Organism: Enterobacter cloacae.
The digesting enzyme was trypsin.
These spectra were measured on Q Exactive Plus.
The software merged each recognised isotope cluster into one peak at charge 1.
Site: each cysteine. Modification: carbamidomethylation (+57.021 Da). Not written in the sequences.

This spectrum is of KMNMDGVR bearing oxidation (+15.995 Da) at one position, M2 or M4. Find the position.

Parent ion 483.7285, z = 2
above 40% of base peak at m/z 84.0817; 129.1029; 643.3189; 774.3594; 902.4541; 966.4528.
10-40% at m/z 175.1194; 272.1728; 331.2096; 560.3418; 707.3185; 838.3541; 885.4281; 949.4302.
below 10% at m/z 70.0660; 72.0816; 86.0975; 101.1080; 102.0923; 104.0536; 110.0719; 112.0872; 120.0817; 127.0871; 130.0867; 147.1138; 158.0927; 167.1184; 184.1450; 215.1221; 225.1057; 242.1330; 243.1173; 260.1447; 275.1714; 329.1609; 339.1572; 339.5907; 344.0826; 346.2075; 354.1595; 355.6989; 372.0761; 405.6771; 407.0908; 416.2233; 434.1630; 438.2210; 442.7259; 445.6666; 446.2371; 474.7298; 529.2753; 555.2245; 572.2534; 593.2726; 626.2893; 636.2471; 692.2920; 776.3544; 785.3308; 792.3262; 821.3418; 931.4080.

Judged by b(2) at 260.1447, y(5) at 593.2726 and y(6) at 707.3185, the fit is to M4 and not to M2. M4 is the site: KMNM(ox)DGVR.

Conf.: 0.99
Marked peaks: 72.08 immonium V, 84.08 immonium K-NH3, 101.11 a(1), 104.05 immonium M, 112.09 immonium R-NH3, 158.09 y(1)-NH3, 175.12 y(1), 242.13 b(2)-H2O, 243.12 b(2)-NH3, 260.14 b(2), 331.21 y(3), 354.16 y(6)^2, 446.24 y(4), 474.73 parent-H2O^2, 529.28 y(5)-CH4SO, 572.25 b(5)-CH4SO, 593.27 y(5), 636.25 b(5), 643.32 y(6)-CH4SO, 707.32 y(6), 774.36 y(7)-CH4SO, 792.33 b(7), 821.34 y(7)-NH3, 838.35 y(7), 966.45 parent